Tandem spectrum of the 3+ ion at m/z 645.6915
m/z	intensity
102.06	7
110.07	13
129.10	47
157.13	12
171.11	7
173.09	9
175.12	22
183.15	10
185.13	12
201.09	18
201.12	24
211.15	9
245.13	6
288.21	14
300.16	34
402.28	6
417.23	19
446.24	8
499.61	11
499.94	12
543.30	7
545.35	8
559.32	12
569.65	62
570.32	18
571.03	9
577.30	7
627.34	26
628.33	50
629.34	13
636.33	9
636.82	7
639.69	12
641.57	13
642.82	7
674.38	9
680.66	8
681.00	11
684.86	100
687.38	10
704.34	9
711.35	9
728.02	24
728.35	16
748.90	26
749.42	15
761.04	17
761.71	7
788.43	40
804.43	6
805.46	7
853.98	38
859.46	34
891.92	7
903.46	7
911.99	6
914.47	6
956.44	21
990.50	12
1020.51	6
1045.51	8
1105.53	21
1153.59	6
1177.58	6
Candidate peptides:
#1 EVPLKPGELGMRPDQLR (prob. 99%)
Mods: none | Molecular formula: C84H143N25O25S | Theoretical neutral mass: 1934.0408 Da | Mass error: +6.1 ppm | Matched intensity: 41% | Cleavages seen: 9 of 16 | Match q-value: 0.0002 | From protein: Glutamate decarboxylase (DEACI_2571, A0A8S0X5T0) | Position in protein: 178-194 | Neutral mass: 1934.053 Da | Stretches of unproven order: E1-V2, G7-E8, L9-R12, P13-Q15
Fragment ions: 102.06 -> a1, 175.12 -> y1, 201.12 -> a2, 288.21 -> y2, 300.16 -> internal GEL, 417.23 -> b8-17^2, 543.30 -> y9^2, 569.65 -> y15^3, 628.33 -> y5, 636.33 -> y11^2, 639.69 -> parent-18^3, 684.86 -> y12^2, 748.90 -> y13^2, 805.46 -> y14^2, 853.98 -> y15^2

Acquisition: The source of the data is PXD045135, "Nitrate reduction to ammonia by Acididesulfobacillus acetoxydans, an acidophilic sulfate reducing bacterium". Organism of origin: Acididesulfobacillus acetoxydans. Sample details: strain: DSM 29876; material: cells; medium: anoxic basal medium with glycerol and yeast extract; time: mid-exponential phase; treatment: nitrate as electron acceptor (20 mM nitrate). Digestion of the proteins employed trypsin. Instrument and fragmentation method: Orbitrap Exploris 480, HCD.